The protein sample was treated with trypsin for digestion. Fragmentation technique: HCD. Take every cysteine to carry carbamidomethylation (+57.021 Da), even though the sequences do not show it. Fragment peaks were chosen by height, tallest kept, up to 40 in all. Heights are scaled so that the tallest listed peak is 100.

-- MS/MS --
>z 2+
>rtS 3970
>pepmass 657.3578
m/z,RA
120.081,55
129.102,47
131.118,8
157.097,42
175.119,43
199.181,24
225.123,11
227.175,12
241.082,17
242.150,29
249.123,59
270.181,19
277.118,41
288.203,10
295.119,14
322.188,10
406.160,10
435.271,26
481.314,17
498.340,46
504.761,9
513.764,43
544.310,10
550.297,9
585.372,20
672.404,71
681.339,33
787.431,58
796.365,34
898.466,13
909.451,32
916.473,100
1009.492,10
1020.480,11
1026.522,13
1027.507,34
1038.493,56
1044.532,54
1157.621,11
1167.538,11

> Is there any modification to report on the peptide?
Yes. Modification(s): carbamylation on the N-terminus.

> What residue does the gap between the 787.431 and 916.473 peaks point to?
The interval measures 129.042 and matches glutamate (E), residue mass 129.043.

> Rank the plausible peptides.
[Carbamyl]-LLQEDSSPLLR (almost certain)

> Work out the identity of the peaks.
- y1, 175.119
- y2, 288.203
- y4, 498.340
- y5, 585.372
- y6, 672.404
- y7, 787.431
- y8, 916.473
- y9, 1044.532
- y10, 1157.621
- b1, 157.097
- b2, 270.181
- y4-NH3, 481.314
- y8-H2O, 898.466
- y9-NH3, 1027.507
- y9-H2O^2+, 513.764
- b9-NH3, 1009.492
- a1, 129.102
- int. LL-CO, 199.181
- int. LL, 227.175
- int. LQ, 242.150

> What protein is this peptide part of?
Probable ATP-dependent RNA helicase DDX41 (DDX41, Q9UJV9), residues 283 to 293.

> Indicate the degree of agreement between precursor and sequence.
The error is +1.8 ppm relative to the theoretical m/z of 657.3566.

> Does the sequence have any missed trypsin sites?
No site was missed.